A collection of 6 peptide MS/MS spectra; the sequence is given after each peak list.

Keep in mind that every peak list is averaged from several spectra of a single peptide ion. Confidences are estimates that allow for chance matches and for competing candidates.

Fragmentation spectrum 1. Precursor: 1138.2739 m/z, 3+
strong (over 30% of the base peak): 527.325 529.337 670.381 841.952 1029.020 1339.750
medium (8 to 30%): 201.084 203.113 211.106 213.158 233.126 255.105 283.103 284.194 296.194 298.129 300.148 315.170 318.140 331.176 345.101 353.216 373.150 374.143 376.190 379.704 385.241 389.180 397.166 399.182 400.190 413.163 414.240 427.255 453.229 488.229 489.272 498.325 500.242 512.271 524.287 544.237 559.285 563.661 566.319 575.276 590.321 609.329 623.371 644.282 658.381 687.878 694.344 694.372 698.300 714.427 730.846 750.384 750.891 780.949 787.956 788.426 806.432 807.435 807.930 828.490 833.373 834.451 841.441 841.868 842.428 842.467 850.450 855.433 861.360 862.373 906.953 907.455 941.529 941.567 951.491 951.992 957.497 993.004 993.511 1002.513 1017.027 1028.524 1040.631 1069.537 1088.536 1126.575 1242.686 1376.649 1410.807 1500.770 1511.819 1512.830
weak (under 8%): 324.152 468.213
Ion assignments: 529.337 -> y4; 658.381 -> y5; 828.490 -> y7; 941.567 -> y8; 1040.631 -> y9; 1242.686 -> y11; 1339.750 -> y12; 670.381 -> y12(2+); 1410.807 -> y13; 1511.819 -> y14; 957.497 -> y18(2+); 1500.770 -> y28(2+); 213.158 -> b2; 284.194 -> b3; 623.371 -> b6; 1069.537 -> b10; 1126.575 -> b11; 300.148 -> internal AVE; 318.140 -> internal GPY; 389.180 -> internal SFGP; 397.166 -> internal PPDS; 399.182 -> internal PSDV; 427.255 -> internal LAEL; 512.271 -> internal PSDVL; 544.237 -> internal PPDSF; 1512.830 -> y14 13C
Call: VLAELPPDSFGPYIISMATAPSDVLAVELLQR 0.98
Modified residues: none; Calculated monoisotopic mass: 3411.8000 Da

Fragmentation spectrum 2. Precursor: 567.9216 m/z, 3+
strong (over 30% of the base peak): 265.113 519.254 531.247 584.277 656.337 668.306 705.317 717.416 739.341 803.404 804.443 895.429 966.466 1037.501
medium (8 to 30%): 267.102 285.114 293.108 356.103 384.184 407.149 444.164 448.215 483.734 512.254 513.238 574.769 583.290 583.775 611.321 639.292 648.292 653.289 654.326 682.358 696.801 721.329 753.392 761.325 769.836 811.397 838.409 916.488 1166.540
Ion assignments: 285.114 -> y2; 384.184 -> y3; 531.247 -> y4; 668.306 -> y5; 739.341 -> y6; 838.409 -> y7; 895.429 -> y8; 448.215 -> y8(2+); 966.466 -> y9; 483.734 -> y9(2+); 1037.501 -> y10; 519.254 -> y10(2+); 1166.540 -> y11; 583.775 -> y11(2+); 648.292 -> y12(2+); 705.317 -> y13(2+); 769.836 -> y14(2+); 293.108 -> b2; 407.149 -> b3; 267.102 -> y2-18; 513.238 -> y4-18; 721.329 -> y6-18; 574.769 -> y11-18(2+); 639.292 -> y12-18(2+); 696.801 -> y13-17(2+); 761.325 -> y14-17(2+); 265.113 -> a2; 444.164 -> internal NEEA
Call: YENEEAAGVAHFVEH 0.99
Modified residues: none; Calculated monoisotopic mass: 1700.7431 Da

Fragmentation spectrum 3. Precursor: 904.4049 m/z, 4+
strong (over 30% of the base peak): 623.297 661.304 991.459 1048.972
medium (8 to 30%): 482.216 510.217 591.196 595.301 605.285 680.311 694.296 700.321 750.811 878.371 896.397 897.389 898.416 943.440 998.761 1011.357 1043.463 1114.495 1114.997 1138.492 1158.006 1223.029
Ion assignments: 700.321 -> y6; 898.416 -> y8; 991.459 -> y18(2+); 661.304 -> y18(3+); 1048.972 -> y19(2+); 1114.495 -> y20(2+); 1158.006 -> y21(2+); 510.217 -> b5; 623.297 -> b6; 680.311 -> b7; 896.397 -> b9; 1043.463 -> b10; 595.301 -> y5-18; 605.285 -> b6-18; 878.371 -> b9-18; 482.216 -> a5; 897.389 -> b9 13C; 1114.997 -> y20(2+) 13C
Call: TTSGYLGSEFQESMDPSFSQVHAETPTSATEHR 0.90
Modified residues: none; Calculated monoisotopic mass: 3613.5903 Da

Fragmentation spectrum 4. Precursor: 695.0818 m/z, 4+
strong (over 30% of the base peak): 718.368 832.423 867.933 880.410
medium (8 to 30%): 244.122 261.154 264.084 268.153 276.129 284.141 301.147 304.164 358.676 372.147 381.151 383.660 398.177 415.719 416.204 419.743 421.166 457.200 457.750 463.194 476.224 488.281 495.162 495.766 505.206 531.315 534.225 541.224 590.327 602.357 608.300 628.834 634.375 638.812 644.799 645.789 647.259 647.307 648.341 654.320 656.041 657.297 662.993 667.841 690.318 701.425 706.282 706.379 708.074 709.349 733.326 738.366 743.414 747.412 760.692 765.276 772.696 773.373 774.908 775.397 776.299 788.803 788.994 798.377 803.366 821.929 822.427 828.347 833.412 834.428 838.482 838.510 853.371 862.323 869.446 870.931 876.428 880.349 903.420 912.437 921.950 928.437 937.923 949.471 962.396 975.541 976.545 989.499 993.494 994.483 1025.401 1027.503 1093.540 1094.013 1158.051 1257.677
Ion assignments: 531.315 -> y5; 602.357 -> y6; 701.425 -> y7; 838.482 -> y8; 419.743 -> y8(2+); 975.541 -> y9; 488.281 -> y9(2+); 667.841 -> y12(2+); 718.368 -> y13(2+); 774.908 -> y14(2+); 832.423 -> y15(2+); 867.933 -> y16(2+); 949.471 -> y17(2+); 1093.540 -> y21(2+); 1158.051 -> y22(2+); 463.194 -> b4; 706.282 -> b7; 880.349 -> b9; 709.349 -> y13-18(2+); 1027.503 -> y19-18(2+); 862.323 -> b9-18; 1025.401 -> b10-18; 304.164 -> a3; 775.397 -> y14(2+) 13C
Call: VTMMEGGSSYADLTDMIHHVAVLGSR 0.99
Modified residues: none; Calculated monoisotopic mass: 2776.2983 Da

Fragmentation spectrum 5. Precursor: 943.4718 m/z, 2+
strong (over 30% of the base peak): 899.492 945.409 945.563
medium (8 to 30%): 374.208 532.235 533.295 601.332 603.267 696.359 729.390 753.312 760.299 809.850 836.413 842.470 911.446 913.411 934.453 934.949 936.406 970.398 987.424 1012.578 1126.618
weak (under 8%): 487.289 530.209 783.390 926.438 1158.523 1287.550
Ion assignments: 374.208 -> y3; 487.289 -> y4; 601.332 -> y5; 729.390 -> y6; 842.470 -> y7; 899.492 -> y8; 1012.578 -> y9; 1126.618 -> y10; 836.413 -> y16(2+); 530.209 -> b6; 760.299 -> b8; 987.424 -> b10; 970.398 -> b10-17; 934.453 -> p-18(2+); 934.949 -> p-17(2+)
Call: VDGGSNTENLGLQNIQAR 0.99
Modified residues: none; Calculated monoisotopic mass: 1884.9290 Da

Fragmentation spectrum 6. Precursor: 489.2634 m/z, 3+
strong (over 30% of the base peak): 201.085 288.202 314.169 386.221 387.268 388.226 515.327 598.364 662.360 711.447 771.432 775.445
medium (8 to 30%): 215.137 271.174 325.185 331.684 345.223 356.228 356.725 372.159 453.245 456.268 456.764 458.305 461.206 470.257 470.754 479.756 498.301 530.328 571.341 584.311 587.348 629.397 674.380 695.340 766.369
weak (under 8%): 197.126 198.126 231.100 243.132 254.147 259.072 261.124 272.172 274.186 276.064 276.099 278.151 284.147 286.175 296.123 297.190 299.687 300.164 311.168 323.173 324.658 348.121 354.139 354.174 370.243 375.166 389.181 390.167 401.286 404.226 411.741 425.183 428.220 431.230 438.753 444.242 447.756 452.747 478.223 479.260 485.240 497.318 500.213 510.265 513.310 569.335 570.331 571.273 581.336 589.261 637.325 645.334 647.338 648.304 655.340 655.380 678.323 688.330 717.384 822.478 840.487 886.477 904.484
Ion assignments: 274.186 -> y2; 345.223 -> y3; 458.305 -> y4; 587.348 -> y5; 674.380 -> y6; 771.432 -> y7; 386.221 -> y7(2+); 655.340 -> y13(2+); 254.147 -> b3; 325.185 -> b4; 510.265 -> b6; 695.340 -> b8; 569.335 -> y5-18; 678.323 -> b8-17; 297.190 -> a4
Call: VGPAGQGQPSELAVR 0.99
Modified residues: none; Calculated monoisotopic mass: 1464.7685 Da

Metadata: The sample was taken from Zea mays. The experiment used CID for fragmentation.